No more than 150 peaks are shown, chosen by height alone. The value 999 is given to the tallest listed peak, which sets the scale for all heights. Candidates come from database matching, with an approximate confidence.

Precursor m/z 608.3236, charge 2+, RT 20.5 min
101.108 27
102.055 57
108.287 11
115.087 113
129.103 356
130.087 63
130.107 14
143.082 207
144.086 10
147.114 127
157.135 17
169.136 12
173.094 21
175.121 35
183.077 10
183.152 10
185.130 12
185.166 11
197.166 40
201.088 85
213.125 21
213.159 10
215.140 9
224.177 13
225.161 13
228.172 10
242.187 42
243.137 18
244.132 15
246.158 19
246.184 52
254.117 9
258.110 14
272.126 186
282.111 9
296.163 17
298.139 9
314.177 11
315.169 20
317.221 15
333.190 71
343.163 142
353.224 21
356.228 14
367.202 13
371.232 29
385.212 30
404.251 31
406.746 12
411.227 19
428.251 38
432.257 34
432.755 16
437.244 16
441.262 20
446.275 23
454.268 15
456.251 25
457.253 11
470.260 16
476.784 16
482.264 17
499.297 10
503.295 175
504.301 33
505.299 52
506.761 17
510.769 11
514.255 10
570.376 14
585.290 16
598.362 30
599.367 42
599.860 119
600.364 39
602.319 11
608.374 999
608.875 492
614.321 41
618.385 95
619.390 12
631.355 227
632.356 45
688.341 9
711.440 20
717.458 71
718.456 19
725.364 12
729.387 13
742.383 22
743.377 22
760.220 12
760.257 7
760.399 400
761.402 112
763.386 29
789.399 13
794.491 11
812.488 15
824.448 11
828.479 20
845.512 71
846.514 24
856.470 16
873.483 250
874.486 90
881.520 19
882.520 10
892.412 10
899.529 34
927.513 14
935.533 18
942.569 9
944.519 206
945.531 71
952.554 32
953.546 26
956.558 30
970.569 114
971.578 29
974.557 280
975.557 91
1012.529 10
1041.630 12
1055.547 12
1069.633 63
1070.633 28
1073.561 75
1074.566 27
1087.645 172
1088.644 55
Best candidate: AAEALEQGLSAR
Match probability: 99%
Elemental formula: C50H86N16O19
Theoretical neutral mass: 1214.6255 Da
Explained intensity: 39%
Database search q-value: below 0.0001
Protein: Uncharacterized protein (C3Y92_00595, A0A4P6HH68)
Neutral mass: 1214.633 Da
Ions assigned:
175.121 → y1+
246.158 → y2+
333.190 → y3+
446.275 → y4+
503.295 → y5+
631.355 → y6+
760.399 → y7+
873.483 → y8+
437.244 → y8++
944.519 → y9+
1073.561 → y10+
143.082 → b2+
272.126 → b3+
343.163 → b4+
456.251 → b5+
585.290 → b6+
742.383 → y7-H2O+
743.377 → y7-NH3+
1055.547 → y10-H2O+
254.117 → b3-H2O+
115.087 → a2+
244.132 → a3+
315.169 → a4+
428.251 → a5+
157.135 → internal AL-CO
173.094 → internal AE-CO
183.077 → internal AE-H2O
185.130 → internal AL
201.088 → internal AE
215.140 → internal LE-CO
243.137 → internal LE
258.110 → internal EQ
385.212 → internal AEAL
102.055 → E immonium
144.086 → b2+ iso1
457.253 → b5+ iso1
504.301 → y5+ iso1
632.356 → y6+ iso1
761.402 → y7+ iso1
874.486 → y8+ iso1
945.531 → y9+ iso1
1074.566 → y10+ iso1
Likely interfering peptide: KLEQVLTSAVK, charge 2, m/z 608.37; its peaks: y1+ 147.114, b2+ 242.187, y2+ 246.184, y3+ 317.221, b3+ 371.232, y4+ 404.251, y5+ 505.299, b5+ 598.362, y6+ 618.385, b6+ 711.440, y7+ 717.458, b7+ 812.488, y8+ 845.512, b8+ 899.529, y9+ 974.557, b10+ 1069.633, y10+ 1087.645

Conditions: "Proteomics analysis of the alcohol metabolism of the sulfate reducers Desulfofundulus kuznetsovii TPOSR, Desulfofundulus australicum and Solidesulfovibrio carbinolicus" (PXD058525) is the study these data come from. Sample conditions: material: cells; genotype: wild type; treatment: electron donor: methanol; dose: 20 mM; medium: sulfate basal medium with cobalt and vitamin B12; time: mid-exponential phase. The peptides come from proteins digested with trypsin. Note that the data were acquired on Orbitrap Exploris 480 with HCD fragmentation.